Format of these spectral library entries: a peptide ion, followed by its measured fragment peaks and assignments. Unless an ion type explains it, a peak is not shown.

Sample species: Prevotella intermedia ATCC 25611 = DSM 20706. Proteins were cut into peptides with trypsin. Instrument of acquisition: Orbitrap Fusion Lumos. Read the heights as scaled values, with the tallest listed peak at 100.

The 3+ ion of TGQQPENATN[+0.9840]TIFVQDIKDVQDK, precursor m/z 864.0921
120.080 22 F immonium
129.102 12 y1-H2O
130.086 6 y1-NH3
147.113 11 y1
159.076 20 b2
186.087 14 int GQ
199.107 7 int PE-CO
209.092 6 int PE-H2O
219.149 5 int FV-CO
226.119 6 int QP
227.102 19 int PE
244.092 9 int EN
247.143 6 int FV
257.124 34 int QQ
259.140 7 a3
262.139 21 y2
269.124 9 b3-H2O
270.108 6 b3-NH3
287.135 90 b3
300.119 6 int TN[+0.9840]T-H2O
314.147 12 int GQQ
318.129 6 int TN[+0.9840]T
341.145 30 int PEN
372.187 11 y3-H2O
373.172 12 y3-NH3
390.198 17 y3
397.182 7 b4-H2O
398.167 14 b4-NH3
412.183 26 int PENA
415.193 49 b4
477.234 8 int N[+0.9840]TIF
489.267 35 y4
490.231 9 int FVQD
495.222 12 b5-NH3
513.232 12 int PENAT
544.783 9 y9++
604.295 29 y5
628.258 16 int PENATN[+0.9840]
667.852 8 y11++
732.388 41 y6
738.302 5 b7-NH3
826.377 6 b8
832.429 21 y14++
845.473 27 y7
882.959 14 y15++
918.467 7 y16++
960.498 33 y8
975.491 13 y17++
1070.545 12 y9-H2O
1071.530 30 y9-NH3
1079.537 10 y19-H2O++
1080.033 20 y19-NH3++
1088.548 100 y9
1144.055 10 y20-NH3++
1187.626 40 y10
1334.693 47 y11
1447.779 20 y12
1448.782 22 y12 iso1
1548.823 22 y13
1663.849 25 y14
1764.912 6 y15
Confidence: high, 98%

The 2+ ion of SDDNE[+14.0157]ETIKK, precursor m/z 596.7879
129.102 100 y1-H2O
130.086 32 y1-NH3
147.112 67 y1
175.071 64 a2
185.055 7 b2-H2O
203.066 93 b2
230.077 10 int DN
231.061 9 int DD
242.186 13 int IK
257.197 18 y2-H2O
258.109 6 int NE[+14.0157]
273.108 6 int E[+14.0157]E
275.207 59 y2
300.082 13 b3-H2O
318.093 53 b3
388.290 19 y3
429.730 9 y7-NH3++
432.135 16 b4
438.245 18 y7++
486.754 7 y8-H2O++
487.242 9 y8-NH3++
489.338 41 y4
495.758 61 y8++
544.267 11 y9-H2O++
544.760 11 y9-NH3++
553.270 42 y9++
558.168 14 b5-NH3
575.192 22 b5
587.784 25 prec-H2O++
588.273 42 prec-NH3++
600.370 14 y5-H2O
618.381 65 y5
687.210 9 b6-NH3
743.429 7 y6-H2O
761.438 54 y6
787.269 9 b7-H2O
858.454 21 y7-NH3
875.479 56 y7
972.497 13 y8-H2O
973.480 26 y8-NH3
990.507 80 y8
1088.505 11 y9-NH3
1105.534 9 y9
Confidence: fairly high, 90%

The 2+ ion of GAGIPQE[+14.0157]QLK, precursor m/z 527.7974
84.080 3 K-NH3 immonium
86.096 34 L/I immonium
101.071 3 a2
129.065 5 b2
129.102 5 y1-H2O
130.086 1 y1-NH3
143.117 32 int GI-CO
147.112 4 y1
171.112 1 int GI
186.087 22 b3
226.118 6 int PQ
260.196 1 y2
271.176 41 a4
272.124 2 int QE[+14.0157]
299.171 7 b4
369.177 5 int PQE[+14.0157]
370.202 2 y6-NH3++
370.244 2 y3-H2O
371.228 1 y3-NH3
378.716 26 y6++
388.255 3 y3
400.183 1 int QE[+14.0157]Q
497.235 11 int PQE[+14.0157]Q
499.286 2 y9++
513.303 2 y4-H2O
531.313 10 y4
610.319 9 int PQE[+14.0157]QL
642.347 2 y5-NH3
659.372 4 y5
738.414 2 y6-H2O
739.400 2 y6-NH3
756.424 100 y6
795.401 1 b8
926.529 2 y8
Confidence: fairly high, 90%

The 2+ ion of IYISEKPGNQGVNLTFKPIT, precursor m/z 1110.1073
120.080 6 F immonium
136.076 15 Y immonium
183.149 41 int PI-CO
201.123 6 int IS
211.144 43 int PI
217.082 5 int SE
228.134 5 int NL
233.149 4 y2
240.134 19 int EK-H2O
249.160 61 a2
258.145 6 int EK
269.124 4 int PGN
276.171 31 int FK
277.155 100 b2
311.171 10 int NLT-H2O
312.155 19 int ISE-H2O
312.192 5 y3-H2O
327.166 5 int SEK-H2O
329.182 4 int NLT
330.166 12 int ISE
330.202 46 y3
339.239 9 int KPI
345.177 12 int SEK
364.186 6 int YIS
377.219 5 int TFK
390.239 17 b3
397.183 9 int PGNQ
440.287 7 y4-H2O
458.262 4 int ISEK
458.298 25 y4
459.260 11 b4-H2O
477.271 9 b4
493.230 13 int YISE
553.273 14 int PGNQGV
578.318 5 a5
588.303 10 b5-H2O
605.364 4 y5
606.313 9 b5
706.413 4 y6
734.407 6 b6
757.403 4 b14++
831.460 5 b7
933.539 5 y8
994.034 5 b18++
1002.527 6 b9
1130.582 7 b10
1187.606 4 b11
1286.675 11 b12
1400.716 10 b13
1468.777 7 y14-NH3
1485.802 52 y14
1513.795 8 b14
1596.845 8 b15-H2O
1613.887 8 y15
1761.911 4 b16
1762.920 6 b16 iso1
1829.967 5 y17
1890.009 10 b17
Confidence: high, 99%